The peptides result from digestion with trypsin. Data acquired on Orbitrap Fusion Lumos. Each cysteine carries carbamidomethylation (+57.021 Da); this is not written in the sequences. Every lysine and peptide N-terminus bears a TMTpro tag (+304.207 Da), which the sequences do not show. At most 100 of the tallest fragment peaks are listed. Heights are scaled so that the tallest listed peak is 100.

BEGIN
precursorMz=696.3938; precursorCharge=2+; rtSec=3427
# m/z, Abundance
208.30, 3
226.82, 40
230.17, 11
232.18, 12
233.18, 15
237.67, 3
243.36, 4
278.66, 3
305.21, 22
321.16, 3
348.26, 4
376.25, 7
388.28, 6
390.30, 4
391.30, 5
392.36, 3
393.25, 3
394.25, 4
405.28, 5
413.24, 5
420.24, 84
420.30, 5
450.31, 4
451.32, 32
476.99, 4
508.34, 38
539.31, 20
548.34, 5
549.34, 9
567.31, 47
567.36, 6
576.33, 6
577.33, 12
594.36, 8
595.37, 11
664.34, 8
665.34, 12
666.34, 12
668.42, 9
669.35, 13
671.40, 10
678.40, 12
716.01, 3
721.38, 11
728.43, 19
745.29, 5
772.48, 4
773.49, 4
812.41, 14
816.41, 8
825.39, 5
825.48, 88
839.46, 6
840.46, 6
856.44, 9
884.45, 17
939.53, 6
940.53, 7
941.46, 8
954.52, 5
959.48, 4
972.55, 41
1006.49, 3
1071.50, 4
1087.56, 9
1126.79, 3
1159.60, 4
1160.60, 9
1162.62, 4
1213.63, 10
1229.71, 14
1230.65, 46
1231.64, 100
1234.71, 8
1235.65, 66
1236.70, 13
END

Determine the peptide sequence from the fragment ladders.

For precursor m/z 696.3938 and charge 2+: neutral mass 1390.773 Da.

y series, C-terminal end first, starting from the mass of water plus a proton (19.018):
y1 451.32: +432.30 = K(+304.21)
y2 508.34: +57.02 = G
y3 671.40: +163.06 = Y
y4 728.43: +57.03 = G
y5 825.48: +97.05 = P
y6 972.55: +147.07 = F
From the last y ion to the whole peptide (MH+): 419.23 = D with the terminal +304.21

The b series is read from the N-terminus and starts from a proton (1.007):
b1 420.24: +419.23 = D with the terminal +304.21
b2 567.31: +147.07 = F
b4 721.38: +154.07 = tentatively G + P, order unknown
b5 884.45: +163.07 = Y
b6 941.46: +57.01 = G
Delta (MH+ - H2O - last b): 432.31 = K(+304.21)

The assignment is DFPGYGK, and calculation gives its mass as 1390.774 Da.

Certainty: almost certain
Ion assignments:
305.21 → cleaved tag
413.24 → y5++
420.24 → b1
451.32 → y1
508.34 → y2
539.31 → a2
567.31 → b2
671.40 → y3
721.38 → b4
728.43 → y4
825.48 → y5
884.45 → b5
941.46 → b6
972.55 → y6